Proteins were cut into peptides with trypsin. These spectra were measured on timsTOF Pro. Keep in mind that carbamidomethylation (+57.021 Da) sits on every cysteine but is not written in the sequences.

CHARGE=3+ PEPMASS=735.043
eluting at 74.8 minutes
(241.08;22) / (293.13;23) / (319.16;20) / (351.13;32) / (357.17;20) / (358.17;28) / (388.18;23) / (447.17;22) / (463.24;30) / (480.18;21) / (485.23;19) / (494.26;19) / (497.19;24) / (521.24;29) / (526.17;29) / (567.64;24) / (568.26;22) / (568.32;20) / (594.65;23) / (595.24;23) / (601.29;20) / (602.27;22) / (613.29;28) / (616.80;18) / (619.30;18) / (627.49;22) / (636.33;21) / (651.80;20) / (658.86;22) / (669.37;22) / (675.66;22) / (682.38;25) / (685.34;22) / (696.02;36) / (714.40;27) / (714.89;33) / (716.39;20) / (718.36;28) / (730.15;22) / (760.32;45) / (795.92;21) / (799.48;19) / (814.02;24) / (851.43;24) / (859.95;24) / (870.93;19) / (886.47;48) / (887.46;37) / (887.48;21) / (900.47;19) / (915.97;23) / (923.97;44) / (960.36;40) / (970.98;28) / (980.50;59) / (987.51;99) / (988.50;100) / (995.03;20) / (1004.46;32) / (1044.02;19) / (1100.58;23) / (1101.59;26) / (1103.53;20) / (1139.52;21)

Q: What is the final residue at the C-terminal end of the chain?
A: Lysine, K.

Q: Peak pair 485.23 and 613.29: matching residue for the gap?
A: Subtraction gives 128.06, which matches the residue mass of glutamine (Q) (128.06).

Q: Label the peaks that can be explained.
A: 988.50 = y_17++ | 987.51 = y_9 | 886.47 = y_8 | 923.97 = y_16++ | 1004.46 = b_8 | 613.29 = b_5 | 714.40 = y_13++ | 682.38 = y_6 | 859.95 = y_15++ | 851.43 = y_15-NH3++ | 795.92 = y_14++ | 1103.53 = b_9 | 319.16 = y_3 | 1044.02 = y_18-NH3++ | 485.23 = b_4 | 494.26 = y_9++

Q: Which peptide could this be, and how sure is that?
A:
1. VQEQQYLDVLTGFHLLDGK (99%)

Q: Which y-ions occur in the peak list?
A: y3, y6, y8, y9, y13, y14, y15, y16 and y17.